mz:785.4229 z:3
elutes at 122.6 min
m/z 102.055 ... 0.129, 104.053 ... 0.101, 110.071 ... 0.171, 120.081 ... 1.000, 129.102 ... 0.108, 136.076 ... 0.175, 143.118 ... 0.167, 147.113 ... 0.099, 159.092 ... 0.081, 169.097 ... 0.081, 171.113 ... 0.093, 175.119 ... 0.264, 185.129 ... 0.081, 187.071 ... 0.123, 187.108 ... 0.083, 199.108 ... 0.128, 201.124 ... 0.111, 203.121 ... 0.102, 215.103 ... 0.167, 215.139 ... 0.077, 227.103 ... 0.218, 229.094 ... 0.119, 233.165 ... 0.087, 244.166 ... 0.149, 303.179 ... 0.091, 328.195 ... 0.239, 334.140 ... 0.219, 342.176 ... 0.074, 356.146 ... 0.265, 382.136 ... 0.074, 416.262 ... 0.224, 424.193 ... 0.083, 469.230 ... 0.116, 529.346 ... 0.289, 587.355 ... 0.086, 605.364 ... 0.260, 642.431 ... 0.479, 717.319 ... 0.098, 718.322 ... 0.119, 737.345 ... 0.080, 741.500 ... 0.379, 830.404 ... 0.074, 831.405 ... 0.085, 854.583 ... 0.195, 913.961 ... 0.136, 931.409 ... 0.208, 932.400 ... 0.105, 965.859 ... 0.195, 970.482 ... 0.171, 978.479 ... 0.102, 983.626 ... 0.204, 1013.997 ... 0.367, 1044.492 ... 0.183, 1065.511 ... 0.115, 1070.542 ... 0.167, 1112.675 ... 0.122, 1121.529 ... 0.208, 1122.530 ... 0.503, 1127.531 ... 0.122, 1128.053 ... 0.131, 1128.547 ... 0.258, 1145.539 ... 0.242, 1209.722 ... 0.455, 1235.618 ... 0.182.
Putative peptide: GTHQWSSFLTPEELVLILQR
Certainty: 99%
Mods: none | Theoretical neutral mass: 2353.2430 Da | Precursor mass error: +1.6 ppm | Backbone bonds with an ion: 13 of 19 | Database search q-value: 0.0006 | Precursor neutral mass: 2353.247 Da
Marked peaks: {"immonium E": 102.055, "immonium H": 110.071, "immonium F": 120.081, "immonium W": 159.092, "internal TP-CO": 171.113, "y1": 175.119, "internal TP": 199.108, "internal LT": 215.139, "internal PE": 227.103, "y2": 303.179, "internal PEE": 356.146, "y3": 416.262, "b4": 424.193, "internal PEEL": 469.230, "y4": 529.346, "y10++": 605.364, "y5": 642.431, "y6": 741.500, "y7": 854.583, "b8": 931.409, "y8": 983.626, "b9": 1044.492, "y9": 1112.675, "b10-H2O": 1127.531, "b10": 1145.539, "y10": 1209.722}
Looks chimeric with: DAFLGSFLYEYSR/2 at m/z 784.38, with b2 187.071, b3 334.140, y5 717.319, y6 830.404, y9 1121.529

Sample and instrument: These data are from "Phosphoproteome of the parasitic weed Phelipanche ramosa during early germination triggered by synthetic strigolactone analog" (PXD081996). The study examines protein phosphorylation changes in conditioned seeds of the root parasitic weed branched broomrape during early germination induced by the synthetic strigolactone analog rac-GR24. Conditioned seeds were treated with GR24 or water for 30 min and 6 h, and peptides before and after phosphopeptide enrichment were profiled. Only one run is deposited here. The digest was prepared with trypsin. Spectra were acquired by HCD fragmentation; the instrument was Orbitrap Exploris 240.